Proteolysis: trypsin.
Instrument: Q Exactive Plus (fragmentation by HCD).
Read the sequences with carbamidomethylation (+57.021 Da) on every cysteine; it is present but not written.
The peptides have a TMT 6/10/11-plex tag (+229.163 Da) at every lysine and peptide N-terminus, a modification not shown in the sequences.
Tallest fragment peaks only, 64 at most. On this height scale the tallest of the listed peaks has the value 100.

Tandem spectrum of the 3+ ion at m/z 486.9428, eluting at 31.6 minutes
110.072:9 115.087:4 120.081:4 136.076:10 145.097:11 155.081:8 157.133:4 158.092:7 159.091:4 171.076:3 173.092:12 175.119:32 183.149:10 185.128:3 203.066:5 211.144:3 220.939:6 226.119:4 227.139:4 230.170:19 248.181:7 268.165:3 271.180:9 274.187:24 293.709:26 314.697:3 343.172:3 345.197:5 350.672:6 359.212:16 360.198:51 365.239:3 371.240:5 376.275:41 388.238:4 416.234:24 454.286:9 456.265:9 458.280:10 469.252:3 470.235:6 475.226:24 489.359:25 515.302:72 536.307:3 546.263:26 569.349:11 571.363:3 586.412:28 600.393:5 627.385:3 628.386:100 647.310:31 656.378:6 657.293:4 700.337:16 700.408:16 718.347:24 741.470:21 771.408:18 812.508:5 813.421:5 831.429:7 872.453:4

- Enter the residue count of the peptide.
  Residue count: 12.

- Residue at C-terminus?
  R (arginine).

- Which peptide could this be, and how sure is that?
  DAVLLATADGQR
Confidence: high

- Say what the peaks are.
  145.097	AT-CO internal
155.081	AT-H2O internal
157.133	LA-CO internal
158.092	y1-NH3
173.092	AT internal
175.119	y1
185.128	LA internal
230.170	intact tag
343.172	y3-NH3
345.197	b1
350.672	y7-H2O(2+)
360.198	y3
388.238	a2
416.234	b2
475.226	y4
515.302	b3
546.263	y5
600.393	a4
628.386	b4
647.310	y6
700.337	y7-H2O
718.347	y7
741.470	b5
812.508	b6
813.421	y8-H2O
831.429	y8

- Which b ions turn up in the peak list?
  b1, b2, b3, b4, b5 and b6.